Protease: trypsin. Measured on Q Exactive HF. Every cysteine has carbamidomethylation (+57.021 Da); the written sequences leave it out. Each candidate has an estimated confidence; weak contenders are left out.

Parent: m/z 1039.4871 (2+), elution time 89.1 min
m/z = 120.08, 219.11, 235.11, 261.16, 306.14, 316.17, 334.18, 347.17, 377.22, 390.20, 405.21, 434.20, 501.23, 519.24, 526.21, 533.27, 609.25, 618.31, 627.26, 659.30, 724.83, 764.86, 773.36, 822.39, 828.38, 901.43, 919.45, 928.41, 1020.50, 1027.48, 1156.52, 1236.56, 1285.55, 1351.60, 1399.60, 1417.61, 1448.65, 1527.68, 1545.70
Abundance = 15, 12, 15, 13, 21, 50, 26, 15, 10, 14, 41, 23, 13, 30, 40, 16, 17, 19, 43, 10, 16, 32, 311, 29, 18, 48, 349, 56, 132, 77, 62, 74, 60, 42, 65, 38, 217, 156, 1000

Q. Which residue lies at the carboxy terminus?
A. Lysine (K)

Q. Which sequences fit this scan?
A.
  VSFAQPPDTDTPGFVEENK (very high)

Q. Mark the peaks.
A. 120.08 imm. F, 219.11 internal-FA, 235.11 internal-SF, 261.16 y2+, 306.14 internal-SFA, 316.17 b3-H2O+, 334.18 b3+, 347.17 internal-FAQ, 377.22 a4+, 390.20 y3+, 405.21 b4+, 434.20 internal-SFAQ, 501.23 y4-H2O+, 519.24 y4+, 526.21 internal-PPDTD, 533.27 b5+, 618.31 y5+, 627.26 internal-PPDTDT, 659.30 internal-PGFVEE, 724.83 y13++, 773.36 y14++, 822.39 y7+, 828.38 y15-H2O++, 901.43 y8-H2O+, 919.45 y8+, 1020.50 y9+, 1236.56 y11+, 1351.60 y12+, 1448.65 y13+, 1545.70 y14+